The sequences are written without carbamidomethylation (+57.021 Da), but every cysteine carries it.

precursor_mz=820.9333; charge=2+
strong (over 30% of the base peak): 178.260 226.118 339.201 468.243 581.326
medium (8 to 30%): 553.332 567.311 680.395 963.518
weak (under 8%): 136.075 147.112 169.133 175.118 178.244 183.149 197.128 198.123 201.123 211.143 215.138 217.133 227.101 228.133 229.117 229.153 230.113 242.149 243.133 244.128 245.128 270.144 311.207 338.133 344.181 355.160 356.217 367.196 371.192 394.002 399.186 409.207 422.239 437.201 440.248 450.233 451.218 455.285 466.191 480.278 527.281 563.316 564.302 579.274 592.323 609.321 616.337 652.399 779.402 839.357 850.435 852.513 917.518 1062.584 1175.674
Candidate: [-17.0265]-QEPQLVLAYAEQLR
Estimated confidence: 90%
Modifications: cyclisation to pyroglutamate on the N-terminus
Calculated monoisotopic mass: 1639.8570 Da
Bond coverage: 8 of 13
Fragment annotation: 963.518 = y8+ | 466.191 = b4+ | 850.435 = y7+ | 1062.584 = y9+ | 136.075 = Imm-Y | 579.274 = b5+ | 338.133 = b3+ | 175.118 = y1+ | 779.402 = y6+ | 616.337 = y5+ | 1175.674 = y10+

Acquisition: The peptides result from digestion with trypsin. Spectra from Orbitrap Fusion Lumos, fragmentation method HCD.